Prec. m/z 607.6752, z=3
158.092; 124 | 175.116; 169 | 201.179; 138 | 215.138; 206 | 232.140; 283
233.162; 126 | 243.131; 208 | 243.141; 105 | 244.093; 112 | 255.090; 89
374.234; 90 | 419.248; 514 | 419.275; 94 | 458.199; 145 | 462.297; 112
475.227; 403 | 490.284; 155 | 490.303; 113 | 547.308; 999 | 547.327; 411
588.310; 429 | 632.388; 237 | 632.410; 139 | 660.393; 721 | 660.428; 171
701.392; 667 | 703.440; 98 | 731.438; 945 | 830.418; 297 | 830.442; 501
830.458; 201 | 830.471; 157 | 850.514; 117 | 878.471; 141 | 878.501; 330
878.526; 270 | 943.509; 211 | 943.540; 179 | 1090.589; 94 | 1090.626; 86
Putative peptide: (itraq8)-NAGLAFIELINEGR (firm)
Modifications: an iTRAQ 8-plex tag on the N-terminus | Elemental formula: C74[13C]7H133N22[15N]O24 | Bond coverage: 12 of 13 | Residues whose order the peaks leave open: N11-E12
Assignments: [(175.12, "y1"), (232.14, "y2"), (475.23, "y4"), (588.31, "y5"), (701.39, "y6"), (830.44, "y7"), (943.51, "y8"), (1090.59, "y9"), (419.25, "b1"), (490.28, "b2"), (547.31, "b3"), (660.39, "b4"), (731.44, "b5"), (878.50, "b6"), (158.09, "y1-NH3"), (458.20, "y4-NH3"), (462.30, "a2"), (703.44, "a5"), (215.14, "internal IE-CO"), (243.13, "internal IE"), (244.09, "internal NE")]

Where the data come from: The material is from Felis catus. Proteins were proteolysed with trypsin. For these measurements the instrument was TripleTOF 5600.